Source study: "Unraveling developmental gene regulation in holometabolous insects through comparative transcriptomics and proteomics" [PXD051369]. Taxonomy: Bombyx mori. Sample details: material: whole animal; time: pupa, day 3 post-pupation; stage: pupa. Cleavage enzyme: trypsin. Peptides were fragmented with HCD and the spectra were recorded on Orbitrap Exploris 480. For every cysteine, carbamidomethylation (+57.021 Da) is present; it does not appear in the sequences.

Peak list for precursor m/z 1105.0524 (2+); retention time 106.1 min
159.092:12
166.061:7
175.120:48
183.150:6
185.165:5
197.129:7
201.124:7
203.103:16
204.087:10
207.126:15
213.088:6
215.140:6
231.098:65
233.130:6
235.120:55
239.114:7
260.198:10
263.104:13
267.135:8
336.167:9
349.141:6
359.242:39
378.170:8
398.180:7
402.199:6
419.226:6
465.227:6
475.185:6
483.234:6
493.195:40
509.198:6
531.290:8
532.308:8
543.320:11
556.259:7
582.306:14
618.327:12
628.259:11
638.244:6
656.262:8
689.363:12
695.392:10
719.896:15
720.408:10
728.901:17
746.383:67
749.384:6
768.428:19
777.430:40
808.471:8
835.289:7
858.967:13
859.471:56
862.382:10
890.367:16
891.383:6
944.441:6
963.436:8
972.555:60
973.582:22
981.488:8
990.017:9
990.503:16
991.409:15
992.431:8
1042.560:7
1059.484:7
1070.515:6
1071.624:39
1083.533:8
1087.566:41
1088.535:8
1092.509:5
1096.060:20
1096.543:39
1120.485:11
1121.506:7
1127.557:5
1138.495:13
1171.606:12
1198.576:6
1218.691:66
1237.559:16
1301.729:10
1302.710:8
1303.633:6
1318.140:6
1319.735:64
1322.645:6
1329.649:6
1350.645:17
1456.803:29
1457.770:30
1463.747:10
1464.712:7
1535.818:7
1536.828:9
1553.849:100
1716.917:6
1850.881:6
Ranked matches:
  TEFDYPHTFVLLGASGDLAR [high, 99%]
Mods: none; Intensity explained: 74%; Bond coverage: 16 of 19; Source protein: Glucose-6-phosphate 1-dehydrogenase (101746394, A0A8R2AV25); Residues: 5-24; Taxon: Bombyx mori; Stretches of unproven order: T1-E2, G16-D17, L18-A19
Ion assignments: 175.120 (y(1)), 203.103 (a(2)), 207.126 (internal-PH-CO), 213.088 (b(2)-H2O), 231.098 (b(2)), 235.120 (internal-PH), 239.114 (internal-HT), 263.104 (internal-FD), 336.167 (internal-PHT), 359.242 (y(3)), 378.170 (b(3)), 475.185 (b(4)-H2O), 493.195 (b(4)), 531.290 (y(5)), 582.306 (internal-PHTFV), 618.327 (y(6)), 638.244 (b(5)-H2O), 656.262 (b(5)), 689.363 (y(7)), 695.392 (internal-PHTFVL), 719.896 (y(14)-H2O 2+), 728.901 (y(14) 2+), 746.383 (y(8)), 768.428 (y(15)-H2O 2+), 777.430 (y(15) 2+), 858.967 (y(16) 2+), 859.471 (y(9)), 862.382 (a(7)), 890.367 (b(7)), 972.555 (y(10)), 981.488 (y(18)-NH3 2+), 990.017 (y(18) 2+), 991.409 (b(8)), 1071.624 (y(11)), 1096.060 (parent-H2O 2+), 1096.543 (parent-NH3 2+), 1120.485 (b(9)-H2O), 1138.495 (b(9)), 1218.691 (y(12)), 1237.559 (b(10)), 1301.729 (y(13)-H2O), 1302.710 (y(13)-NH3), 1319.735 (y(13)), 1322.645 (a(11)), 1350.645 (b(11)), 1456.803 (y(14)), 1463.747 (b(12)), 1535.818 (y(15)-H2O), 1536.828 (y(15)-NH3), 1553.849 (y(15)), 1716.917 (y(16)), 1850.881 (b(17))